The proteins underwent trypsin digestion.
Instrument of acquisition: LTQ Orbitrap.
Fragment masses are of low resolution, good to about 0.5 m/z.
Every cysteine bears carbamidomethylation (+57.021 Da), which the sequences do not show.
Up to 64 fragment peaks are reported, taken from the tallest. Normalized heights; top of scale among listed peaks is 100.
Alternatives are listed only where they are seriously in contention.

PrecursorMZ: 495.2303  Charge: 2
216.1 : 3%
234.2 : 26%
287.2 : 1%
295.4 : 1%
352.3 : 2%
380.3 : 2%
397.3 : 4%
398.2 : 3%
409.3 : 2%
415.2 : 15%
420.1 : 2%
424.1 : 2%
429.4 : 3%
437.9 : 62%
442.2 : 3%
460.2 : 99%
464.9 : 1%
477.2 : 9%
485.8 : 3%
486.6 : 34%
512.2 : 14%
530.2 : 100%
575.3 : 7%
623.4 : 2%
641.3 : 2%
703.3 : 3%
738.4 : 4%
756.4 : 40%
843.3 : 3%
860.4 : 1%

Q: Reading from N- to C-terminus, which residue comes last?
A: Lysine, i.e. K.

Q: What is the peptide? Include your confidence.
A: DGNKDPESK 99%

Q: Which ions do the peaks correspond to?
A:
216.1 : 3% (y2-18)
234.2 : 26% (y2)
287.2 : 1% (unassigned)
295.4 : 1% (unassigned)
352.3 : 2% (unassigned)
380.3 : 2% (unassigned)
397.3 : 4% (b4-18)
398.2 : 3% (unassigned)
409.3 : 2% (y7^2)
415.2 : 15% (b4)
420.1 : 2% (unassigned)
424.1 : 2% (unassigned)
429.4 : 3% (unassigned)
437.9 : 62% (y8^2)
442.2 : 3% (y4-18)
460.2 : 99% (y4)
464.9 : 1% (unassigned)
477.2 : 9% (unassigned)
485.8 : 3% (unassigned)
486.6 : 34% (precursor-18^2)
512.2 : 14% (b5-18)
530.2 : 100% (b5)
575.3 : 7% (y5)
623.4 : 2% (unassigned)
641.3 : 2% (unassigned)
703.3 : 3% (y6)
738.4 : 4% (b7-18)
756.4 : 40% (b7)
843.3 : 3% (b8)
860.4 : 1% (unassigned)